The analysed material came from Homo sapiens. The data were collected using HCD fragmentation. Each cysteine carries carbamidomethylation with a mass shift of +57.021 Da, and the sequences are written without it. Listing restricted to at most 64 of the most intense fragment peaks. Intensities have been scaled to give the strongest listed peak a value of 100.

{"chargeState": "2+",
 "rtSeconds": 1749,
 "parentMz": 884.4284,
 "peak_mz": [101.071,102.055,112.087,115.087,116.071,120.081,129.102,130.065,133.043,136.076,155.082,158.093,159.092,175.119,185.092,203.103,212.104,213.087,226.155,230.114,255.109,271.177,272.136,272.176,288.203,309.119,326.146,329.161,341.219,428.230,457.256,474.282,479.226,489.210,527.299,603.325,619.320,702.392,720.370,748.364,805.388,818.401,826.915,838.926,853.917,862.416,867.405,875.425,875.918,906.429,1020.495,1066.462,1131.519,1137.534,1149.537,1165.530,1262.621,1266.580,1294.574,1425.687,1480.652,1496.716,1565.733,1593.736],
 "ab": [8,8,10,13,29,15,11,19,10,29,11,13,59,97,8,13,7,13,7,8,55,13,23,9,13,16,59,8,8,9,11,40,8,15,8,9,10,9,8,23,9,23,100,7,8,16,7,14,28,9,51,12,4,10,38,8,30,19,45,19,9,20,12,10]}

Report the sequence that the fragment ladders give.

Neutral mass 1766.842 Da (precursor m/z 884.4284, 2+).

y fragments, read from the C-terminus, starting with one water and one proton (19.018):
y1 175.119: +156.101 = R
y2 288.203: +113.084 = L/I
y3 474.282: +186.079 = W
y4 603.325: +129.043 = E
y5 702.392: +99.067 = V
y6 862.416: +160.024 = C(+57.02)
y8 1020.495: +158.079 = a gap (could be A + S, or G + T, in either order)
y9 1149.537: +129.042 = E
y10 1262.621: +113.084 = L/I
y11 1425.687: +163.066 = Y
y12 1496.716: +71.029 = A
The whole peptide (MH+) lies 271.13 above the last y ion, matching a gap (could be D + R, in either order)

Reading from the N-terminal end, the b series starts at a proton (1.007):
b2 272.136: +271.129 = a gap (could be D + R, in either order)
b(n) 619.320: +347.184 = a gap of unknown composition
b(n) 748.364: +129.044 = E
b(n) 805.388: +57.024 = G
b(n) 906.429: +101.041 = T
b(n) 1066.462: +160.033 = C(+57.02)
b(n) 1165.530: +99.068 = V
b(n) 1294.574: +129.044 = E
b(n) 1480.652: +186.078 = W
b(n) 1593.736: +113.084 = L/I
Remaining mass between the last b ion and MH+ - H2O: 156.10 = R

So far the sequence reads {271.129}AYLEGTCVEWLR, with masses in place of the unread parts. Leu and Ile weigh the same, so both are written L.

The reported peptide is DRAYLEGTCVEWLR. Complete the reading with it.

271.129: DR, 271.128 by calculation
The peptide's calculated mass is 1766.841 Da.

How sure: very high, 99%
Fragment assignments: 102.055 imm E | 112.087 imm R-NH3 | 133.043 imm C(cam) | 136.076 imm Y | 158.093 y(1)-NH3 | 159.092 imm W | 175.119 y(1) | 255.109 b(2)-NH3 | 271.177 y(2)-NH3 | 272.136 b(2) | 288.203 y(2) | 326.146 b(3)-NH3 | 457.256 y(3)-NH3 | 474.282 y(3) | 489.210 b(4)-NH3 | 603.325 y(4) | 619.320 b(5) | 702.392 y(5) | 720.370 a(6) | 748.364 b(6) | 805.388 b(7) | 818.401 y(13)-NH3 2+ | 826.915 y(13) 2+ | 862.416 y(6) | 875.425 parent-H2O 2+ | 875.918 parent-NH3 2+ | 906.429 b(8) | 1020.495 y(8) | 1066.462 b(9) | 1131.519 y(9)-H2O | 1137.534 a(10) | 1149.537 y(9) | 1165.530 b(10) | 1262.621 y(10) | 1266.580 a(11) | 1294.574 b(11) | 1425.687 y(11) | 1480.652 b(12) | 1496.716 y(12) | 1565.733 a(13) | 1593.736 b(13)